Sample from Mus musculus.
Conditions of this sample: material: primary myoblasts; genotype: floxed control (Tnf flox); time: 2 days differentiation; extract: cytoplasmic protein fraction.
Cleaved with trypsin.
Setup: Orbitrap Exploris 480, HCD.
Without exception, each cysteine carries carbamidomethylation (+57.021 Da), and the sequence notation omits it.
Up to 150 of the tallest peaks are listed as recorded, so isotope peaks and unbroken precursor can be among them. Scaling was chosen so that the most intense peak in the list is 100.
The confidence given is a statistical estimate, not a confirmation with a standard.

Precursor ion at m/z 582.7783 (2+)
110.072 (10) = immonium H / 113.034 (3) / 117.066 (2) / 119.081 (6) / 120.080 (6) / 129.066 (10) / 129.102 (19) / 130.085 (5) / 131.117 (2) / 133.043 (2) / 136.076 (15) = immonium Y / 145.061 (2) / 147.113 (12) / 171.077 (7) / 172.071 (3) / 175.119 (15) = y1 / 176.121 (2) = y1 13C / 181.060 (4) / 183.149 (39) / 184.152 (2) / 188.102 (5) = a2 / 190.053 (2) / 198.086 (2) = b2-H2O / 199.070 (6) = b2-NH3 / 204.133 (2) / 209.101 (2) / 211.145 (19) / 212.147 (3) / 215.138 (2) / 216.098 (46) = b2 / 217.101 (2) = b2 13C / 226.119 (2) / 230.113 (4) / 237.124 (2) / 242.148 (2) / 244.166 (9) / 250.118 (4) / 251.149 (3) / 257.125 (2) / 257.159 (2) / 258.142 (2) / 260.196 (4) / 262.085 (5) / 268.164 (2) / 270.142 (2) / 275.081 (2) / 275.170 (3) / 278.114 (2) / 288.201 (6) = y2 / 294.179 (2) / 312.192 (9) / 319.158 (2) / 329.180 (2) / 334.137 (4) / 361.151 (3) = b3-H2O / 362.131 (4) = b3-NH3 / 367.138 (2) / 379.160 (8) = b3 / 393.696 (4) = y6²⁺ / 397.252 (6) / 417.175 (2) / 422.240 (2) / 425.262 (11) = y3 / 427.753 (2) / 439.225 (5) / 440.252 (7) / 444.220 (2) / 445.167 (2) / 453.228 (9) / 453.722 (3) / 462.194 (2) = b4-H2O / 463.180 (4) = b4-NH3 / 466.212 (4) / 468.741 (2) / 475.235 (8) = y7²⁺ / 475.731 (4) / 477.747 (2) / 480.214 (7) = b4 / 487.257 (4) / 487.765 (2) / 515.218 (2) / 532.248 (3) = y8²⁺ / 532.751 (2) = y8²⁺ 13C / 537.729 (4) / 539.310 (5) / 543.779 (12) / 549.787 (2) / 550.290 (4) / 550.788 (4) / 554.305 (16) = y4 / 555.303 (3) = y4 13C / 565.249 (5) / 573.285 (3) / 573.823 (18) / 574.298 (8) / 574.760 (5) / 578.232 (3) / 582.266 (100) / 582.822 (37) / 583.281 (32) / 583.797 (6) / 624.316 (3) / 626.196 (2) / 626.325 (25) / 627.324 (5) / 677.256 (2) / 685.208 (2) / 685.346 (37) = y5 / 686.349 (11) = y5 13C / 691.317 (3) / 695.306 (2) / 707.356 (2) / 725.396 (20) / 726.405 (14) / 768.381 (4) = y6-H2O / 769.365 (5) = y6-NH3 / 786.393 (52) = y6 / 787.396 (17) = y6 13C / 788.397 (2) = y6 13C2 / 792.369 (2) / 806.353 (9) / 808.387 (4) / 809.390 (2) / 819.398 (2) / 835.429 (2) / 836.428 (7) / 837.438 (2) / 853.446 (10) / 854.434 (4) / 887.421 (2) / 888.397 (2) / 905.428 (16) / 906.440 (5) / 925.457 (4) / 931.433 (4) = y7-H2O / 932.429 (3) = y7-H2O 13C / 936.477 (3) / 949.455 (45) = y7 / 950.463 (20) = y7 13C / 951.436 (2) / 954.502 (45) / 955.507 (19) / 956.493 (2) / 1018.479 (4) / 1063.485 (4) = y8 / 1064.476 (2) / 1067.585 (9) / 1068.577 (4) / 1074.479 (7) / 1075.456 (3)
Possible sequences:
1. TNYTMEHIR (prob. 50%)
2. TNYTMEHLR (prob. 50%)
Leucine and isoleucine cannot be told apart here.
Precursor neutral mass: 1163.542 Da